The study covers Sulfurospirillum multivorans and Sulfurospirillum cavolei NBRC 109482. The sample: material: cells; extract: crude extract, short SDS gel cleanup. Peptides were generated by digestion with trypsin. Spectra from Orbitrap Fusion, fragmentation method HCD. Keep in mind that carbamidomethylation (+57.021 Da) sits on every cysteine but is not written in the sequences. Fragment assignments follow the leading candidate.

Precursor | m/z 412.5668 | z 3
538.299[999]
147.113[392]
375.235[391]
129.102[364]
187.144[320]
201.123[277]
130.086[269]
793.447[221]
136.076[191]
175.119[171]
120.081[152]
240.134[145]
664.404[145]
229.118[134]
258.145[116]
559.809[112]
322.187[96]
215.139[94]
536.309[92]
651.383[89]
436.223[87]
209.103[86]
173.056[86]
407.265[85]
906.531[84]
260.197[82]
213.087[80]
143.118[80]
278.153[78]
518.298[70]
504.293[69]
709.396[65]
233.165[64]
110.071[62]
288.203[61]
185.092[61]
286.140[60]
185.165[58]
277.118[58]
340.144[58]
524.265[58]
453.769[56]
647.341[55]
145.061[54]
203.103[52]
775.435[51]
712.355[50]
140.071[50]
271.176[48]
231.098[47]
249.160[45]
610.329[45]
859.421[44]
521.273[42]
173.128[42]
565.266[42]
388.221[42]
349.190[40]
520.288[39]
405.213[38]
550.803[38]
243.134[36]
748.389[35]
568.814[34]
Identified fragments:
147.113 y1 +K
260.197 y2 +I
407.265 y3 +F
536.309 y4 +E
664.404 y5 +K
793.447 y6 +E
906.531 y7 +L
453.769 y7++
504.293 y8++ +T
568.814 y9++ +E
229.118 b2 +VE
129.102 y1-H2O
130.086 y1-NH3
518.298 y4-H2O
775.435 y6-H2O
388.221 y6-H2O++
559.809 y9-H2O++
201.123 a2
405.213 int. KEF
120.081 F immonium
Call: VETLEKEFIK
Match probability: 0.99
Monoisotopic mass: 1234.6809 Da
Explained intensity: 38%
Bond coverage: 9 of 9
Order not fixed by the main ion series: none